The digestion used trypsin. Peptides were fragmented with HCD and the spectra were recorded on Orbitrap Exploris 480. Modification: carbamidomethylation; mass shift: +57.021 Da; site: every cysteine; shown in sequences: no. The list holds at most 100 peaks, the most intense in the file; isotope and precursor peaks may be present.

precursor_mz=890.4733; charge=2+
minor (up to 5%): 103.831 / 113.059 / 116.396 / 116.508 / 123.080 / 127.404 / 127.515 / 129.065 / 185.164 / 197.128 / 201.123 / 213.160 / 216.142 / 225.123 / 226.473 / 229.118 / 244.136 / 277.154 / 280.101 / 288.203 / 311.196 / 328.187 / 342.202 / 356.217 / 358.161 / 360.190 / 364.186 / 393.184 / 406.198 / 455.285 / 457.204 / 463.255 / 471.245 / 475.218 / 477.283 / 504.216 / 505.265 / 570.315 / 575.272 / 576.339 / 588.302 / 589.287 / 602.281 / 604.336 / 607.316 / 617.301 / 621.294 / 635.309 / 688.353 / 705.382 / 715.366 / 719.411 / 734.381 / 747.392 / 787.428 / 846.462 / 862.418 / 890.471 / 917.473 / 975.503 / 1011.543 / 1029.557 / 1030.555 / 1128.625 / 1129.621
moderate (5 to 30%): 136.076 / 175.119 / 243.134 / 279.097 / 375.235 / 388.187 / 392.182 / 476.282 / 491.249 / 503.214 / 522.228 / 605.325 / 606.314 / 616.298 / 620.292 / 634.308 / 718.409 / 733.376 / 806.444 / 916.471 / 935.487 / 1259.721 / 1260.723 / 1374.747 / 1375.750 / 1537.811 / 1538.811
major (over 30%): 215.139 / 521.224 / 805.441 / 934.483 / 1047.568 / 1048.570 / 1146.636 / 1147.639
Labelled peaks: 175.119 is y1+ +R, 288.203 is y2+ +L, 375.235 is y3+ +S, 476.282 is y4+ +T, 605.325 is y5+ +E, 718.409 is y6+ +L, 805.441 is y7+ +S, 934.483 is y8+ +E, 1047.568 is y9+ +L, 1146.636 is y10+ +V, 1259.721 is y11+ +I, 1374.747 is y12+ +D, 1537.811 is y13+ +Y, 243.134 is b2+ +EI, 406.198 is b3+ +Y, 521.224 is b4+ +D, 634.308 is b5+ +I, 733.376 is b6+ +V, 846.462 is b7+ +L, 975.503 is b8+ +E, 588.302 is y5-NH3+, 787.428 is y7-H2O+, 916.471 is y8-H2O+, 1029.557 is y9-H2O+, 1128.625 is y10-H2O+, 225.123 is b2-H2O+, 388.187 is b3-H2O+, 503.214 is b4-H2O+, 616.298 is b5-H2O+, 715.366 is b6-H2O+, 215.139 is a2+, 606.314 is a5+, 705.382 is a6+, 890.471 is precursor++, 185.164 is int. IV-CO, 201.123 is int. SL, 213.160 is int. IV, 229.118 is int. DI, 277.154 is int. IY, 279.097 is int. YD, 328.187 is int. DIV, 342.202 is int. VLE, 392.182 is int. IYD, 455.285 is int. IVLE, 491.249 is int. YDIV, 505.265 is int. IYDI, 136.076 is immonium Y, 216.142 is a2+ isotope, 244.136 is b2+ isotope, 280.101 is int. YD isotope, 393.184 is int. IYD isotope, 477.283 is y4+ isotope, 504.216 is b4-H2O+ isotope, 522.228 is b4+ isotope, 607.316 is a5+ isotope, 617.301 is b5-H2O+ isotope, 635.309 is b5+ isotope, 719.411 is y6+ isotope, 734.381 is b6+ isotope, 806.444 is y7+ isotope, 917.473 is y8-H2O+ isotope, 935.487 is y8+ isotope, 1030.555 is y9-H2O+ isotope, 1048.570 is y9+ isotope, 1129.621 is y10-H2O+ isotope, 1147.639 is y10+ isotope, 1260.723 is y11+ isotope, 1375.750 is y12+ isotope, 1538.811 is y13+ isotope
Best match: EIYDIVLESLETSLR
ID confidence: confident
Also possible: none
Modifications: none
Chemical formula: C79H130N18O28
Backbone bonds with an ion: 13 of 14
Precursor neutral mass: 1778.932 Da
Stretches of unproven order: E1-I2